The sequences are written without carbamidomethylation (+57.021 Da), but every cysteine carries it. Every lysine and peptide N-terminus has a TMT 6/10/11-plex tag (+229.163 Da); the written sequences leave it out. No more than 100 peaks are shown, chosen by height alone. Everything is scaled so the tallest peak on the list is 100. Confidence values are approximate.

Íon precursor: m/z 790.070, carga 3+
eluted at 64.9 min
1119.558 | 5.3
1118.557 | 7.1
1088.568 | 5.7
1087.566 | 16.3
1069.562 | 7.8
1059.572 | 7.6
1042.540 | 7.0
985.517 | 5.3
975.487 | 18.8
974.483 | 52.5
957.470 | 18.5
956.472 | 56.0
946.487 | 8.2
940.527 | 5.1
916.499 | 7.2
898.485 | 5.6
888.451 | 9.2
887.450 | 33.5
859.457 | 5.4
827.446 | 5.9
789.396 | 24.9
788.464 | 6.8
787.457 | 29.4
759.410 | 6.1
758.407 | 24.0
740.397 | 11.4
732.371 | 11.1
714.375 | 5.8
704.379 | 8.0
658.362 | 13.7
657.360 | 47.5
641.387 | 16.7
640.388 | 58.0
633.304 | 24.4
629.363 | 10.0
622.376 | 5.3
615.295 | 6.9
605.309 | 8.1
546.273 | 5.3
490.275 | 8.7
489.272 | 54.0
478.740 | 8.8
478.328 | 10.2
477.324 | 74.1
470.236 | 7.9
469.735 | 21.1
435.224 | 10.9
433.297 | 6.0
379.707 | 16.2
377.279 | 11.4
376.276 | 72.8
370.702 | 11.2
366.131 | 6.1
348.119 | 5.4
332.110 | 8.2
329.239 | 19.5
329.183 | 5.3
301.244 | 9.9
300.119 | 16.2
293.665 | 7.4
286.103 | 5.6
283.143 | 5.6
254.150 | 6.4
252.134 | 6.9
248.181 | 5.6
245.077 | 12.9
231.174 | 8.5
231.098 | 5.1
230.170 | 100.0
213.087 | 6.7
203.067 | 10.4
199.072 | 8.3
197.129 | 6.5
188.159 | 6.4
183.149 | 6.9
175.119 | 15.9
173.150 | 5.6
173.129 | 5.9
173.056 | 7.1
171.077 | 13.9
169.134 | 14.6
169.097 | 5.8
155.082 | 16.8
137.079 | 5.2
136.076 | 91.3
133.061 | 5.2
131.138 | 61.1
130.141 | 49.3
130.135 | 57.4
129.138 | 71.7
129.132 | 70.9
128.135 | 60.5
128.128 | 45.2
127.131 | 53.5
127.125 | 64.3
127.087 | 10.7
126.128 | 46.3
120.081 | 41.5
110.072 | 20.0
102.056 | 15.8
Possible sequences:
#1 VCPATESIYSDEFYTK [very high, 99%]
Theoretical neutral mass: 2367.1710 Da | Bond coverage: 13 of 15 | Protein: Ubiquitin-like modifier-activating enzyme 6 (Uba6, Q8C7R4) | Protein's organism: Mus musculus | Measured neutral mass: 2367.188 Da | Residues whose order the peaks leave open: P3-A4, S10-D11
Peak identities: y1 at 376.276 | y2 at 477.324 | y3 at 640.388 | y4 at 787.457 | y5 at 916.499 | y7 at 1118.557 | b1 at 329.239 | b2 at 489.272 | b4 at 657.360 | b5 at 758.407 | b6 at 887.450 | b7 at 974.483 | b8 at 1087.566 | y3-H2O at 622.376 | y5-H2O at 898.485 | y10-H2O^2 at 732.371 | b5-H2O at 740.397 | b7-H2O at 956.472 | b8-H2O at 1069.562 | a1 at 301.244 | a4 at 629.363 | a6 at 859.457 | a7 at 946.487 | a8 at 1059.572 | int. PA at 169.097 | int. SD at 203.067 | int. TE-H2O at 213.087 | int. TE at 231.098 | int. DE at 245.077 | int. SDE at 332.110 | int. YSD-H2O at 348.119 | int. YSD at 366.131 | Imm-E at 102.056 | Imm-F at 120.081 | Imm-Y at 136.076 | cleaved tag at 230.170 | reporter at 126.128 | reporter at 127.125 | reporter at 127.131 | reporter at 128.128 | reporter at 128.135 | reporter at 129.132 | reporter at 129.138 | reporter at 130.135 | reporter at 130.141 | reporter at 131.138 | Imm-Y iso1 at 137.079 | cleaved tag iso1 at 231.174 | y1 iso1 at 377.279 | y2 iso1 at 478.328 | b2 iso1 at 490.275 | y3 iso1 at 641.387 | b4 iso1 at 658.362 | b5 iso1 at 759.410 | y4 iso1 at 788.464 | b6 iso1 at 888.451 | b7-H2O iso1 at 957.470 | b7 iso1 at 975.487 | b8 iso1 at 1088.568 | y7 iso1 at 1119.558

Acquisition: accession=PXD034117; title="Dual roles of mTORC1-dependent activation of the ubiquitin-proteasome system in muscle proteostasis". Organism: Mus musculus. Sample details: material: skeletal muscle. Digestion protease: trypsin. Spectrometer: Q Exactive HF.